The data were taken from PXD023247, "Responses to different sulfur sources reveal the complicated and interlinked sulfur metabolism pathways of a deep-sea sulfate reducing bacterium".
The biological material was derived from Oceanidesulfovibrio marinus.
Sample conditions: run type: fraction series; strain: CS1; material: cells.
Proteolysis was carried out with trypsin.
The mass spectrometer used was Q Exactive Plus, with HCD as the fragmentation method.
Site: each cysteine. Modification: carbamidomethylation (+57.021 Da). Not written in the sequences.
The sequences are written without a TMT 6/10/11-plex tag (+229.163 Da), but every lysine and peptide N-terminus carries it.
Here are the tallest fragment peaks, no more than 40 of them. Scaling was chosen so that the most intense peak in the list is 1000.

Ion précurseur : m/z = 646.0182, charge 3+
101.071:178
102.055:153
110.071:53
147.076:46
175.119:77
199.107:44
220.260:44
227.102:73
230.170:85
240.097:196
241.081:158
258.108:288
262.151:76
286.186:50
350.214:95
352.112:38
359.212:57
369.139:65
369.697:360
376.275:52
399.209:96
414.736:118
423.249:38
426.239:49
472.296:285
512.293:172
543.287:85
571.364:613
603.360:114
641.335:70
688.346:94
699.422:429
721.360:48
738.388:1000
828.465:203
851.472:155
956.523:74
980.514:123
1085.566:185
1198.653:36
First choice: ELVQEQELPELHSR
How sure: 0.99
PTMs: only the fixed ones
Chemical formula: C81[13C]4H139N22[15N]O28
Cleavages seen: 13 of 13
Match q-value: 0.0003
Cleavage: one end was not made by the enzyme
Peak identities:
101.071:178 immonium Q
102.055:153 immonium E
110.071:53 immonium H
147.076:46 n/a
175.119:77 y1
199.107:44 internal-PE-CO
220.260:44 n/a
227.102:73 internal-PE
230.170:85 intact tag
240.097:196 internal-QE-H2O
241.081:158 n/a
258.108:288 internal-QE
262.151:76 y2
286.186:50 n/a
350.214:95 n/a
352.112:38 n/a
359.212:57 b1
369.139:65 n/a
369.697:360 y6^2
376.275:52 n/a
399.209:96 y3
414.736:118 n/a
423.249:38 n/a
426.239:49 y7^2
472.296:285 b2
512.293:172 y4
543.287:85 n/a
571.364:613 b3
603.360:114 n/a
641.335:70 y5
688.346:94 n/a
699.422:429 b4
721.360:48 y6-NH3
738.388:1000 y6
828.465:203 b5
851.472:155 y7
956.523:74 b6
980.514:123 y8
1085.566:185 b7
1198.653:36 b8